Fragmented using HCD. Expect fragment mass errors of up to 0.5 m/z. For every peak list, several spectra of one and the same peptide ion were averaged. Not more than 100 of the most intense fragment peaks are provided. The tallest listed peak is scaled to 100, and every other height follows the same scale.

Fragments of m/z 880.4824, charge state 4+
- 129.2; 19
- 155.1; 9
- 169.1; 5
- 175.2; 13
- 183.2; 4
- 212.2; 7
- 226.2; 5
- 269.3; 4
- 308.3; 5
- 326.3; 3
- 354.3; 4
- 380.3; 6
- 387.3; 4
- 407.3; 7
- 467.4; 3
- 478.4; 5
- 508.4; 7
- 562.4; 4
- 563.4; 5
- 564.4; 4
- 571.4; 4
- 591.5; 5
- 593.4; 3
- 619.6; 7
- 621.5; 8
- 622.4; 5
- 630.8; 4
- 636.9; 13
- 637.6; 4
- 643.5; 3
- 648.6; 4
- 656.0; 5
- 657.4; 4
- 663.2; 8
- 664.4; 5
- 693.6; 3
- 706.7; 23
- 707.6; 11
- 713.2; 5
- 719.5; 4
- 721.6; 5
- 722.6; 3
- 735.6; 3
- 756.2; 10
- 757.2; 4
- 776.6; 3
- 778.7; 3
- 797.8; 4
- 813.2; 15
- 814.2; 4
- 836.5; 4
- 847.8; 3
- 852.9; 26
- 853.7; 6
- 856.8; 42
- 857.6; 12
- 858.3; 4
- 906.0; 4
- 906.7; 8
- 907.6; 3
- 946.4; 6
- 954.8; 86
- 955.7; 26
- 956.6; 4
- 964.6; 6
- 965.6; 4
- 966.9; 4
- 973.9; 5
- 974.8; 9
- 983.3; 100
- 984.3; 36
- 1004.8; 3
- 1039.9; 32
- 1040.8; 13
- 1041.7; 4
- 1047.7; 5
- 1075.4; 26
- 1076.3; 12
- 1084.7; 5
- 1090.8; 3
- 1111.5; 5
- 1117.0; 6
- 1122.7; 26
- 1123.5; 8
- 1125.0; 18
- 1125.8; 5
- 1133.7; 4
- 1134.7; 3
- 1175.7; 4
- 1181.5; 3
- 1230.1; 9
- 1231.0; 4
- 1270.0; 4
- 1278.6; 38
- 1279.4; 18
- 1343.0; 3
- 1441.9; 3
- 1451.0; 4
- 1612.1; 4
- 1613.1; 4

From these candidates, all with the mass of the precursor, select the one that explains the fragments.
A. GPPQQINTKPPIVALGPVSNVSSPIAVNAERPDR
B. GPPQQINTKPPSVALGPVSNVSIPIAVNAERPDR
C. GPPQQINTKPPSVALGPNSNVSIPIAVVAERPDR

The answer is A, GPPQQINTKPPIVALGPVSNVSSPIAVNAERPDR. Matched b and y ions stand at 39 for A, 25 for B and 20 for C.

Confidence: confident
Peak identities:
155.1  b(2)+
175.2  y(1)+
380.3  b(4)+
387.3  y(3)+
508.4  b(5)+
621.5  b(6)+
706.7  y(13)++
756.2  y(14)++
813.2  y(15)++
836.5  b(8)+
852.9  y(25)+++
856.8  y(16)++
906.0  y(17)++
954.8  y(18)++
964.6  b(9)+
965.6  b(9)+ isotope
983.3  y(19)++
1039.9  y(20)++
1075.4  y(21)++
1122.7  y(10)-H2O+ or y(32)+++
1125.0  y(22)++
1230.1  y(24)++
1278.6  y(25)++
1441.9  b(14)+
1612.1  b(16)+
1613.1  b(16)+ isotope